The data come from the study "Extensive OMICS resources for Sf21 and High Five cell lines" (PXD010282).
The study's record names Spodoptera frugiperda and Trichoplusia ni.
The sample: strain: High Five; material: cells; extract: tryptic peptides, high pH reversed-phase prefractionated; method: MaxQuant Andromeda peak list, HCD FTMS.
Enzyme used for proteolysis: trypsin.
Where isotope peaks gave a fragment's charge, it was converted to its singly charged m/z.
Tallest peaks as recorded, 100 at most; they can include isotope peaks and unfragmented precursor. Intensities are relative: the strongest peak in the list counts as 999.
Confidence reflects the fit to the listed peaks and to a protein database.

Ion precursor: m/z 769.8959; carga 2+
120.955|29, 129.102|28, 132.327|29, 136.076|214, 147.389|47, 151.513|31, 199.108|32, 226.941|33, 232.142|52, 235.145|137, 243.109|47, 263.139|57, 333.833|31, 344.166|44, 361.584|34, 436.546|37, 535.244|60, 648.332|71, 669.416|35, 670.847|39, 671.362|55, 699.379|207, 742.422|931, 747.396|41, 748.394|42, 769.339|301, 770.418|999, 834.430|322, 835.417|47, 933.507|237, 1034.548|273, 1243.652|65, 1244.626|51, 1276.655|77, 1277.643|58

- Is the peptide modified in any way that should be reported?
  Negative.

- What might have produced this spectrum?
  * YVNQTVSVITSDGR, almost certain, 99%

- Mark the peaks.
  232.14 y_2+; 535.24 y_5+; 648.33 y_6+; 747.40 y_7+; 834.43 y_8+; 933.51 y_9+; 1034.55 y_10+; 1276.66 y_12+; 263.14 b_2+; 235.15 a_2+; 243.11 int. NQ; 136.08 Imm-Y